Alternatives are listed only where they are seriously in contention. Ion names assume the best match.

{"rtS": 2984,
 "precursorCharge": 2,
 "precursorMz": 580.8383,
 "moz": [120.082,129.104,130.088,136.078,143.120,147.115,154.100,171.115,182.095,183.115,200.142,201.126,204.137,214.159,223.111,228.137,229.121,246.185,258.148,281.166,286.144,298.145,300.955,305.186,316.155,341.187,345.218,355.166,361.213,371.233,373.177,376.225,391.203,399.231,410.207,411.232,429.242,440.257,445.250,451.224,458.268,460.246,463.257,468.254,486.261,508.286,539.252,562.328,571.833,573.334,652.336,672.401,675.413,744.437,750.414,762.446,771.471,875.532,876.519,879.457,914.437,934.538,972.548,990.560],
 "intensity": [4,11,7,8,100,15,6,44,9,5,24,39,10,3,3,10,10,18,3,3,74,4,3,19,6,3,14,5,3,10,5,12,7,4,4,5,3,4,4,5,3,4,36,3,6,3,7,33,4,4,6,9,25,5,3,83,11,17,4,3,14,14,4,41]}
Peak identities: 129.104 is y1-H2O | 130.088 is y1-NH3 | 143.120 is a2 | 147.115 is y1 | 171.115 is b2 | 183.115 is IS-H2O internal | 201.126 is IS internal | 204.137 is y2 | 229.121 is ID internal | 258.148 is a3 | 286.144 is b3 | 298.145 is DIS-H2O internal | 305.186 is y3 | 316.155 is DIS internal | 371.233 is a4 | 376.225 is y4 | 399.231 is b4 | 429.242 is IDIS internal | 445.250 is y5-H2O | 458.268 is a5 | 463.257 is y5 | 468.254 is b5-H2O | 486.261 is b5 | 562.328 is y6 | 571.833 is p-H2O++ | 675.413 is y7 | 744.437 is y8-H2O | 762.446 is y8 | 875.532 is y9 | 972.548 is y10-H2O | 990.560 is y10
Leading candidate: GIDISLVSATGK
Estimated probability: 99%
Modified residues: none | Formula: C50H89N13O18 | Precursor mass error: +14.8 ppm | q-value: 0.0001 | Measured neutral mass: 1159.662 Da | Order not fixed by the main ion series: G1-I2

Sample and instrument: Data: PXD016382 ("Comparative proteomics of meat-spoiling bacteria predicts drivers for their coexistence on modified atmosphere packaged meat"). Protease: trypsin. Acquisition: HCD on Q Exactive HF-X.